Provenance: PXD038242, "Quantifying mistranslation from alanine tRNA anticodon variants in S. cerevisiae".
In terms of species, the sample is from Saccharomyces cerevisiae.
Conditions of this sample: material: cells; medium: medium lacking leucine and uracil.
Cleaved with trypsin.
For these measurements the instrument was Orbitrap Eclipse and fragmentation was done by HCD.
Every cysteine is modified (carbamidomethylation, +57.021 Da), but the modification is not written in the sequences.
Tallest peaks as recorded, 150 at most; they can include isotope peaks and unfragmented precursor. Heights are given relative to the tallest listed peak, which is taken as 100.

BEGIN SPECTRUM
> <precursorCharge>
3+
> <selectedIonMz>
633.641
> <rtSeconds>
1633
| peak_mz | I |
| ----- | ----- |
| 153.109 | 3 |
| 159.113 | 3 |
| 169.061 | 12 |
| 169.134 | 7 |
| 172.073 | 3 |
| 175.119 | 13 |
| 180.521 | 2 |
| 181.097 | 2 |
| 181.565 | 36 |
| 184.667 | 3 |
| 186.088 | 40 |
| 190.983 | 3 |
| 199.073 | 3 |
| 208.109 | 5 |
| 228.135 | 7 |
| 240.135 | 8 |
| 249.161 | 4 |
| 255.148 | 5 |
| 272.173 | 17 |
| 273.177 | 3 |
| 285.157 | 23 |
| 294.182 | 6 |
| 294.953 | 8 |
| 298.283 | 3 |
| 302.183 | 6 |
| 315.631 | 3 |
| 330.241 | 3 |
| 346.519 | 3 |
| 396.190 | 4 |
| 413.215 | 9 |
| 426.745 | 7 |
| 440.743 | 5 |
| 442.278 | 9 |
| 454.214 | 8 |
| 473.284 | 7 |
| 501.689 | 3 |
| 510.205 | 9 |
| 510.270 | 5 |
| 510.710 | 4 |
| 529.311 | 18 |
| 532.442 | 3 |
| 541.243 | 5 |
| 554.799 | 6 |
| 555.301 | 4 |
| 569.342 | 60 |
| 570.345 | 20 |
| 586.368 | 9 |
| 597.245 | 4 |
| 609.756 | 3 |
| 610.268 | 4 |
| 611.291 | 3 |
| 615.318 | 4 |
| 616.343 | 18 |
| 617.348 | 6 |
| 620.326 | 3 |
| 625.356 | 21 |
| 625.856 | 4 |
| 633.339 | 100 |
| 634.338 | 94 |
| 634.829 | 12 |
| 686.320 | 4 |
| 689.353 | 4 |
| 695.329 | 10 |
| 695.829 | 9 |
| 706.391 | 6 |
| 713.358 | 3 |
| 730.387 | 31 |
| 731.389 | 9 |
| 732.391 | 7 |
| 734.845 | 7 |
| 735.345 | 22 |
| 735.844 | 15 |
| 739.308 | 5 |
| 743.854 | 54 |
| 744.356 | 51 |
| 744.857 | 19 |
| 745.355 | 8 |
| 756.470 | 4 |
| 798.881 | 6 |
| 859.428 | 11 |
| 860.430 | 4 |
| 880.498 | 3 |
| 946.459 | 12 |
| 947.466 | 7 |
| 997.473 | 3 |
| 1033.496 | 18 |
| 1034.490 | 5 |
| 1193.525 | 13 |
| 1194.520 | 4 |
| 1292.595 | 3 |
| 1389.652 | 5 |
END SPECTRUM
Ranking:
1. ANVQPPVCSSENSSK[+42.0106]PR [confident]
Modifications: acetylation on K15
Elemental formula: C77H127N25O29S
Monoisotopic mass: 1897.8952 Da
Bond coverage: 15 of 16
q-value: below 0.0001
Species: Saccharomyces cerevisiae
Precursor neutral mass: 1897.901 Da
Explained peaks:
  169.061 b2-NH3
  175.119 y1
  186.088 b2
  228.135 internal VQ
  255.148 y2-NH3
  272.173 y2
  273.177 y2 isotope
  285.157 b3
  294.182 internal PPV
  396.190 b4-NH3
  413.215 b4
  442.278 y3
  454.214 internal PPVC
  510.270 b5
  529.311 y4
  541.243 internal PPVCS
  616.343 y5
  617.348 y5 isotope
  686.320 y12-H2O++
  695.329 y12++
  695.829 y12++ isotope
  706.391 b7
  713.358 y6-NH3
  730.387 y6
  731.389 y6 isotope
  732.391 y6 2nd isotope
  734.845 y13-H2O++
  735.345 y13-NH3++
  735.844 y13-NH3++ isotope
  743.854 y13++
  744.356 y13++ isotope
  744.857 y13++ 2nd isotope
  745.355 y13++ 3rd isotope
  798.881 y14-H2O++
  859.428 y7
  860.430 y7 isotope
  946.459 y8
  947.466 y8 isotope
  1033.496 y9
  1034.490 y9 isotope
  1193.525 y10
  1194.520 y10 isotope
  1292.595 y11
  1389.652 y12